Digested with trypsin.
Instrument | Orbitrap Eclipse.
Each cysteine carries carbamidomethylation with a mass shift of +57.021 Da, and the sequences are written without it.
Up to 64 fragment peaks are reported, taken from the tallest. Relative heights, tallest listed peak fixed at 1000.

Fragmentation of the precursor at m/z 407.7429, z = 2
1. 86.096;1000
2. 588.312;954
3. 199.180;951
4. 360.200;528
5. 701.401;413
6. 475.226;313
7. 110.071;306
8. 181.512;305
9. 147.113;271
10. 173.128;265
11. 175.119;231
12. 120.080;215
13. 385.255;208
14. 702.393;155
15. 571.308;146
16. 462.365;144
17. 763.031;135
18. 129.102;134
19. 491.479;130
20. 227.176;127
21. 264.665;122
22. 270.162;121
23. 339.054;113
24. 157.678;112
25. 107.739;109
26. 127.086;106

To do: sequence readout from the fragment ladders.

At charge 2+, a precursor m/z of 407.7429 gives a neutral mass of 813.471 Da.

y-ion series, C-terminus onward, starting at 19.018 (water plus a proton):
y1 175.119: +156.101 = R
y3 360.200: +185.081 = a gap that fits A + N, or G + Q (order open)
y4 475.226: +115.026 = D
y5 588.312: +113.086 = L/I
y6 701.401: +113.089 = L/I
Final y -> MH+: 113.08 = L/I

Reading, N- to C-terminus: LLLD[185.081 Da]R (unresolved stretches are given as masses). Each L may be isoleucine.

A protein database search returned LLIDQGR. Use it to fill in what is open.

185.081: QG, 185.080 by calculation
Calculated mass 813.471 Da; observed 813.471 Da.

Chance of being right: 0.98
Fragment matches: [(86.096, "L/I immonium"), (175.119, "y1"), (199.180, "a2"), (227.176, "b2"), (360.200, "y3"), (475.226, "y4"), (588.312, "y5"), (701.401, "y6")]